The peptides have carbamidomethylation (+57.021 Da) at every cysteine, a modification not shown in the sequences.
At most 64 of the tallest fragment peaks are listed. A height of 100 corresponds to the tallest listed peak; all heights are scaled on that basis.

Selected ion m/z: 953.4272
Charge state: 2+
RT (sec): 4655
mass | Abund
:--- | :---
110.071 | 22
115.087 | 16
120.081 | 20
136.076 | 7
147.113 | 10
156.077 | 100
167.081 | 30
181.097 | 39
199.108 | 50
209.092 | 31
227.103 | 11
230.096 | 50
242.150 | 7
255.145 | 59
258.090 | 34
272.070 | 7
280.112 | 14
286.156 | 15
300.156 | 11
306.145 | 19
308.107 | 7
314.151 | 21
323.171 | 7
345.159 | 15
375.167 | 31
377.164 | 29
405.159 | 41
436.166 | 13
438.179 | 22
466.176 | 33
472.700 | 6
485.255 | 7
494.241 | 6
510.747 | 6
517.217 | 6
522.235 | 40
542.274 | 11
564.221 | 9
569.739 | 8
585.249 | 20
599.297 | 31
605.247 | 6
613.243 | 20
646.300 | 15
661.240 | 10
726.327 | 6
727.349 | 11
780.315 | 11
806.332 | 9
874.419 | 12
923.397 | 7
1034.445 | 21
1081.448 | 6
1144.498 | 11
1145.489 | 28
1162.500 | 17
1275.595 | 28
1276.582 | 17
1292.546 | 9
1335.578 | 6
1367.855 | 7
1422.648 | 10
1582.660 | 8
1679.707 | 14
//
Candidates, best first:
  EPPCFLQCFQGGMVVH 0.99
PTMs: only the fixed ones
Chemical formula: C84H124N22O23S3
Precursor error: +1.4 ppm
Intensity explained: 63%
Taxon: Homo sapiens
Observed mass: 1904.840 Da
Peak assignments:
156.077 y1
255.145 y2
485.255 y4
542.274 y5
599.297 y6
727.349 y7
874.419 y8
1034.445 y9
1162.500 y10
1275.595 y11
1422.648 y12
227.103 b2
1145.489 y10-NH3
209.092 b2-H2O
306.145 b3-H2O
466.176 b4-H2O
613.243 b5-H2O
726.327 b6-H2O
199.108 a2
230.096 int. PC-CO
242.150 int. LQ
258.090 int. PC
280.112 int. CF-CO
308.107 int. CF
345.159 int. GGMV
405.159 int. PCF
436.166 int. QCF
564.221 int. QCFQ
646.300 int. PCFLQ
806.332 int. PCFLQC
110.071 imm H
120.081 imm F

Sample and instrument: Species of origin: Homo sapiens. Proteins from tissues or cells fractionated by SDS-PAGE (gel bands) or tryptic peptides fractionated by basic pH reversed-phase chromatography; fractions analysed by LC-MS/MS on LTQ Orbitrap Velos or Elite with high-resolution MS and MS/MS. Sample conditions: clinical group: histologically normal; time: adult; material: urinary bladder; extract: basic reversed-phase peptide fractionation; method: basic reversed-phase fractionation, LTQ Orbitrap Elite; fraction: 23. For these spectra the fragmentation method was HCD.